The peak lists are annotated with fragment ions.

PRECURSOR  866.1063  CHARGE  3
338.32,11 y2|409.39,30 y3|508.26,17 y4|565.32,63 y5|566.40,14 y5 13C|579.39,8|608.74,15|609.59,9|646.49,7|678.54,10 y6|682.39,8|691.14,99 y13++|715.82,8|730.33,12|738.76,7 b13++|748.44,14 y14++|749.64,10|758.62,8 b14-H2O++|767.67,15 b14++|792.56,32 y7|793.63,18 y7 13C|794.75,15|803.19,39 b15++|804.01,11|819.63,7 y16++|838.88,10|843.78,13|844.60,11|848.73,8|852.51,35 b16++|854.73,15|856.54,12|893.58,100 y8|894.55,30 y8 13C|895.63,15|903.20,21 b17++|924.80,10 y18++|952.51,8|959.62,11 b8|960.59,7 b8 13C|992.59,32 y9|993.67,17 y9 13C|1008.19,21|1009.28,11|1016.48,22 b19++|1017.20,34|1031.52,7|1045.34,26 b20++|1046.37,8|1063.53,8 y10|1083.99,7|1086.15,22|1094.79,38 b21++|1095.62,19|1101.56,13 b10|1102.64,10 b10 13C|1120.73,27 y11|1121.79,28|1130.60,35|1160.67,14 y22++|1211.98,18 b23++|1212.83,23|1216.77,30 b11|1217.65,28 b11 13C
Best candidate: FEETNKPIAADPYGAVTNLGVAYR, 0.99
Modifications: none
Theoretical neutral mass: 2595.2969 Da
Matched intensity: 68%
Backbone bonds with an ion: 16 of 23
Observed mass: 2595.297 Da

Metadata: The study's record names Bathymodiolus thermophilus and Bathymodiolus azoricus. Conditions of this sample: material: gill tissue. Digestion: trypsin. Fragment m/z values are accurate only to about 0.5.